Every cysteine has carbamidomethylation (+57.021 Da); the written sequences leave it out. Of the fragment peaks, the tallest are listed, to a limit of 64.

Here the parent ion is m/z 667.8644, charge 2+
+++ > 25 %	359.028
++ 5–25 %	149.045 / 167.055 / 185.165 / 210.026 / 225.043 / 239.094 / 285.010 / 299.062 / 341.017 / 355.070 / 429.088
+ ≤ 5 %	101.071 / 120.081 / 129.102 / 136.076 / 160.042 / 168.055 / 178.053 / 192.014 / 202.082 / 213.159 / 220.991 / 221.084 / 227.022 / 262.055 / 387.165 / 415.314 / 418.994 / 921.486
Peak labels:
mz,ion
120.081,imm. F
185.165,a2
213.159,b2
921.486,y8
ID: LVNSPFFGLANR
Chance of being right: 0.60
Measured neutral mass: 1333.714 Da

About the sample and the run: Protein digestion was performed with trypsin. For these measurements the instrument was Orbitrap Fusion. Peaks come from MaxQuant's processed lists, in which most multiply charged fragments are given as 1+.